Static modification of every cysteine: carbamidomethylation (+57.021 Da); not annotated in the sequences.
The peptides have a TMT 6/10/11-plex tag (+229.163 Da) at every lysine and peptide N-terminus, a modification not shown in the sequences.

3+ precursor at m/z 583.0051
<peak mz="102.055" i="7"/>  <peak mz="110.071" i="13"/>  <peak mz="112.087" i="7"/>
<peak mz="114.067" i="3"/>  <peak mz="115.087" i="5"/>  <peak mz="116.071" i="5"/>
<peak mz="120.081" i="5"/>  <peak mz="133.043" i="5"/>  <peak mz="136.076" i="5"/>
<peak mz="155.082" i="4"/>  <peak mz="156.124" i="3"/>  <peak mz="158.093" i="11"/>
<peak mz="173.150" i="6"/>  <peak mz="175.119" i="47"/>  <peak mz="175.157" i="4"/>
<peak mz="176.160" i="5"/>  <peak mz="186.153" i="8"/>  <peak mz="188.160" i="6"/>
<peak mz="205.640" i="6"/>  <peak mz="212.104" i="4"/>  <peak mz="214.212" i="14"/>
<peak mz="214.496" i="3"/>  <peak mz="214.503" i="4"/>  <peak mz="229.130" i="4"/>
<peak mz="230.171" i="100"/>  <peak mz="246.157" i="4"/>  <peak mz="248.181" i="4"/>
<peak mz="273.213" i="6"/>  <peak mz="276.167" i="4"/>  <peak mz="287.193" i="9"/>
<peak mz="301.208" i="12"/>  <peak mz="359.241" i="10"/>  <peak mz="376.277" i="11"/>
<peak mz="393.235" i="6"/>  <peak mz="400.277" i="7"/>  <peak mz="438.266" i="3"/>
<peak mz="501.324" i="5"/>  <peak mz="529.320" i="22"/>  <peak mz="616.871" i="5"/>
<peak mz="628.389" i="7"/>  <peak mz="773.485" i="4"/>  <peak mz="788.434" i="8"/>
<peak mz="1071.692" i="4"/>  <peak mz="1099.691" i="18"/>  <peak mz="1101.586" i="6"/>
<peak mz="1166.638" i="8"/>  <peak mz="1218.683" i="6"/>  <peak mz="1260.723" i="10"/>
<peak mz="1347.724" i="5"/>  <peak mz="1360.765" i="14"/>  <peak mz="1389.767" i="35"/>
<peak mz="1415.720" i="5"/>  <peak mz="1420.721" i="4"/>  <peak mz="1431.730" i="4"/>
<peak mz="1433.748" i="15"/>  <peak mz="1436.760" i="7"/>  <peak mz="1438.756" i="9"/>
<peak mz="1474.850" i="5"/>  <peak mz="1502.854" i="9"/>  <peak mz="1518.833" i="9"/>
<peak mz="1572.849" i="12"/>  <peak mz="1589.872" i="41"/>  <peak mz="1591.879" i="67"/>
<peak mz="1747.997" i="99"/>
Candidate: GLEVNKCEIAR
Certainty: 99%
Mods: only the fixed ones | Error: +4.1 ppm | Intensity explained: 34% | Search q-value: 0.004 | Protein: Coronin-1A (CORO1A, P31146) | Protein positions: 326-336 | Taxon: Homo sapiens | Order taken from the database: N5-K6, C7-E8
Labelled peaks: y(1) (175.119), y(2) (246.157), y(3) (359.241), y(8) (1218.683), y(9) (1347.724), b(1) (287.193), b(2) (400.277), b(3) (529.320), b(4) (628.389), b(6) (1099.691), y(1)-NH3 (158.093), y(2)-NH3 (229.130), a(3) (501.324), a(6) (1071.692), immonium E (102.055), immonium R-NH3 (112.087), immonium C(cam) (133.043), intact tag (230.171)

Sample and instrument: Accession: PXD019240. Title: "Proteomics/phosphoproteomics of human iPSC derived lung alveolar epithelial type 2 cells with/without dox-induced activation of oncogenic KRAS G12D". The sample under study is from Homo sapiens. The sample: strain: iPSC line with NKX2-1 GFP and SFTPC tdTomato reporters; material: iPSC-derived alveolar epithelial type 2 cells; genotype: doxycycline-inducible KRAS G12D in AAVS1; extract: whole proteome; tmt mix: doxycycline vs vehicle. Digestion of the proteins employed trypsin. Instrument = Q Exactive HF-X. Where isotope peaks gave a fragment's charge, it was converted to its singly charged m/z.